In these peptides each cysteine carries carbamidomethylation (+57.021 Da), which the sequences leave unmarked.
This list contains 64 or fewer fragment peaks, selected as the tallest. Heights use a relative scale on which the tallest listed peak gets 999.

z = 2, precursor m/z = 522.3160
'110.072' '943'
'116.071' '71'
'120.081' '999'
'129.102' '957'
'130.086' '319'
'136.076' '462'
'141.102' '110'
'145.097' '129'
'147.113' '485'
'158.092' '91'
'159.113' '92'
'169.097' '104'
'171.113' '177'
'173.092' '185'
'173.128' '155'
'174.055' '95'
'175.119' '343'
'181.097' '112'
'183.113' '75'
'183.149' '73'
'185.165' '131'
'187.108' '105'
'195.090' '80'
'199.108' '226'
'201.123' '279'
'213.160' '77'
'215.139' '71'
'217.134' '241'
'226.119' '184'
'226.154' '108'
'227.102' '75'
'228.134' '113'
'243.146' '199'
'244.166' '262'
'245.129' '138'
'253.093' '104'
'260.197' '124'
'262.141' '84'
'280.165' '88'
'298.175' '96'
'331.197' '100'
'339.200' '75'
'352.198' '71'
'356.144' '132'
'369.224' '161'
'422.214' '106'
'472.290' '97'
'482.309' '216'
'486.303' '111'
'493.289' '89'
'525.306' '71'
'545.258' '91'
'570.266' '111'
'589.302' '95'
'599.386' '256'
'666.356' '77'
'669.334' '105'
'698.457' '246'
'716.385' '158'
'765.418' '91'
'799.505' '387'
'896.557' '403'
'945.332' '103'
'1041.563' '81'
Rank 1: FPTVLNKPK
Confidence: very high, 99%
Modified residues: none | Molecular formula: C50H82N12O12 | Precursor error: -0.1 ppm | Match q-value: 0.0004 | Precursor neutral mass: 1042.617 Da | Order taken from the database: N6-K7
Labelled peaks:
| m/z | ion |
|---|---|
| 120.081 | imm F |
| 129.102 | y1-H2O |
| 130.086 | y1-NH3 |
| 147.113 | y1 |
| 217.134 | a2 |
| 226.154 | y2-H2O |
| 244.166 | y2 |
| 245.129 | b2 |
| 280.165 | internal PTV-H2O |
| 298.175 | internal PTV |
| 486.303 | y4 |
| 525.306 | internal PTVLN |
| 599.386 | y5 |
| 698.457 | y6 |
| 799.505 | y7 |
| 896.557 | y8 |

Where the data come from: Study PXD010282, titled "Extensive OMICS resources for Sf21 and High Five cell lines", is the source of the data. Organisms in this study: Spodoptera frugiperda and Trichoplusia ni. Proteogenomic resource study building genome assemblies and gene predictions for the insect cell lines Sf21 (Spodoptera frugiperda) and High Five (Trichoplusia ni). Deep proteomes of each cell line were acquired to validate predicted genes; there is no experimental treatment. Digested with trypsin. Fragments with a clear isotope pattern were recalculated as singly charged ions.